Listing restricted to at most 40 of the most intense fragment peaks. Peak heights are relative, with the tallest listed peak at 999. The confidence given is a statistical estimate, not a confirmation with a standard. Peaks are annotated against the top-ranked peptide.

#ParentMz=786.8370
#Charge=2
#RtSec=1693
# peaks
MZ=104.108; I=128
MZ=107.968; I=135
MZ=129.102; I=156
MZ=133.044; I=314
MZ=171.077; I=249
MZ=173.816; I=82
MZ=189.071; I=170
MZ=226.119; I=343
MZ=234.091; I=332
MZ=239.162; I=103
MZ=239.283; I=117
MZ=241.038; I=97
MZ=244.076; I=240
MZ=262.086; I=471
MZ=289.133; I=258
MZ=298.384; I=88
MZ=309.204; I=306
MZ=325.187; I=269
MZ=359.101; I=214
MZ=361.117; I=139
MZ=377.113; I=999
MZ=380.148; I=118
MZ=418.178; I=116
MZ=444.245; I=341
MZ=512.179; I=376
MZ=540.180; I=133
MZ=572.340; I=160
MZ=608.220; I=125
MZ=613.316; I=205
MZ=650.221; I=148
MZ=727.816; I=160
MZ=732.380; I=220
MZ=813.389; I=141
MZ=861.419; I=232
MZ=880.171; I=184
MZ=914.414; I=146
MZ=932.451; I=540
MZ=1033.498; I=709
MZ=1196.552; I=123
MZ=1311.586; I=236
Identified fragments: 133.044 = a1, 226.119 = PQ internal, 234.091 = a2, 244.076 = b2-H2O, 262.086 = b2, 289.133 = C(cam)K internal, 325.187 = PQV internal, 359.101 = b3-H2O, 361.117 = AEC(cam) internal, 377.113 = b3, 380.148 = TDY internal, 418.178 = EC(cam)K internal, 444.245 = y4, 512.179 = a4, 540.180 = b4, 572.340 = y5, 732.380 = y6, 861.419 = y7, 932.451 = y8, 1033.498 = y9, 1196.552 = y10, 1311.586 = y11
Peptide matches:
#1 C(cam)TDYTAEC(cam)KPQVT: 0.99
Mods: carbamidomethylation on C1 and carbamidomethylation on C8
Elemental formula: C64H101N17O25S2
Intensity explained: 72%
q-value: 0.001
Species: Homo sapiens
Observed mass: 1571.659 Da
Order taken from the database: C1-T2, P10-T13

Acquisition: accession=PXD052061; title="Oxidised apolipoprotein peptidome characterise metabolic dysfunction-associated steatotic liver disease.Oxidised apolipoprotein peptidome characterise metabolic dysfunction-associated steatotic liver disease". Sample species: Homo sapiens. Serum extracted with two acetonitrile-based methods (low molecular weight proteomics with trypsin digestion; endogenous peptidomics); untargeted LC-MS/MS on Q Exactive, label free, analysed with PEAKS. Conditions of this sample: material: serum. The peptides were not produced by a protease digestion step. Data were collected on Q Exactive.